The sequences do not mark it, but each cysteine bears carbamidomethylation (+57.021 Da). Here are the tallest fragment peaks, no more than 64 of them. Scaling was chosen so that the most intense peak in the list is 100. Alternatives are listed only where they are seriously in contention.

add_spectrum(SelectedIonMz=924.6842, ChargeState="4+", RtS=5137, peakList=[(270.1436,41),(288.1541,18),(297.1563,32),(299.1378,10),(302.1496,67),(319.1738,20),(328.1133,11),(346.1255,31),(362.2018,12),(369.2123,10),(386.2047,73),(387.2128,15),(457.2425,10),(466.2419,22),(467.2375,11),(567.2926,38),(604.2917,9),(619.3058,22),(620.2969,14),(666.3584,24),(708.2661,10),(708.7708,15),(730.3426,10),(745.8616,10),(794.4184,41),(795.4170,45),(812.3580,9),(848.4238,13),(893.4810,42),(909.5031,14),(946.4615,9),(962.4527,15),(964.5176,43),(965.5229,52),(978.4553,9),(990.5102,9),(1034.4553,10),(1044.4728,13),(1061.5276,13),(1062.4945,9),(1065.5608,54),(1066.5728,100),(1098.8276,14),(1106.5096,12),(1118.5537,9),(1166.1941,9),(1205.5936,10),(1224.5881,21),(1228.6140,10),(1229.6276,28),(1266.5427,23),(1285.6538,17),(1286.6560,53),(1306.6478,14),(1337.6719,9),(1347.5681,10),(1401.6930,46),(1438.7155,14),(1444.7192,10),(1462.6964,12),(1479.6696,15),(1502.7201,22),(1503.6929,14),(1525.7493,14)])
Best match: SLSVYYYTDGRDDVVADNHSTIYVNTQGAEGSAK
Conf.: very likely, 90%
Modified residues: none | Chemical formula: C159H239N43O59 | Backbone bonds with an ion: 11 of 33 | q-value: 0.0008 | Protein's organism: Cupriavidus metallidurans
Peak labels: 362.2018 y(4); 619.3058 y(7); 848.4238 y(9); 962.4527 y(10); 1061.5276 y(11); 1224.5881 y(12); 1337.6719 y(13); 1438.7155 y(14); 1525.7493 y(15); 946.4615 y(18)^2+; 288.1541 b(3); 730.3426 y(8)-17; 604.2917 y(12)-17^2+; 270.1436 b(3)-18; 369.2123 b(4)-18

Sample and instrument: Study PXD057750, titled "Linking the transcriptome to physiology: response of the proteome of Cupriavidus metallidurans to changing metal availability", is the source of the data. Source organism: Cupriavidus metallidurans CH34. Recorded for this sample: medium: Tris-buffered mineral salt medium with sodium gluconate. The sample was digested using trypsin. Measured on Orbitrap Exploris 480 (HCD).